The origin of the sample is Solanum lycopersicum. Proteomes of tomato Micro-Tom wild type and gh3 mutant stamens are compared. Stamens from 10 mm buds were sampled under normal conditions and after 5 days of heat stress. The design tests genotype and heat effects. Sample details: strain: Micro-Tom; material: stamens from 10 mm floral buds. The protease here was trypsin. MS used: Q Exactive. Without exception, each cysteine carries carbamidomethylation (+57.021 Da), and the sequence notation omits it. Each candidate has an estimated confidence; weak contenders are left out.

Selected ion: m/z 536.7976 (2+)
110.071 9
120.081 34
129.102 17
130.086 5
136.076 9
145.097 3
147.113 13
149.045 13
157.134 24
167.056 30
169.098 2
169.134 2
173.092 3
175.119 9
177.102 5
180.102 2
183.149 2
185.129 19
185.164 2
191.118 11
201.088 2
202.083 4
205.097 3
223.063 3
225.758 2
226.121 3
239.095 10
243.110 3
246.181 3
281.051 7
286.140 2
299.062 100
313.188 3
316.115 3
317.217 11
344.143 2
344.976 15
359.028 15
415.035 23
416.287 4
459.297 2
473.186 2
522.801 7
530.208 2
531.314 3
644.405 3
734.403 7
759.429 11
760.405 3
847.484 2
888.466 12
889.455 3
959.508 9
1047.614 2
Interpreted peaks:
  147.113 y1
  246.181 y2
  317.217 y3
  416.287 y4
  531.314 y5
  644.405 y6
  759.429 y7
  888.466 y8
  959.508 y9
  185.129 b2
  129.102 y1-H2O
  130.086 y1-NH3
  157.134 a2
  286.140 int DVA
  316.115 int AED
  344.143 int DID
  473.186 int EDID
Hits:
1. LAEDIDVAVK: 99%
Modified residues: none; Formula: C47H81N11O17; Precursor error: -0.5 ppm; Share of listed intensity explained: 29%; Protein match: ATP-dependent zinc metalloprotease FTSH, chloroplastic (A0A3Q7HG48); Protein's organism: Solanum lycopersicum; Precursor neutral mass: 1071.581 Da; Order taken from the database: none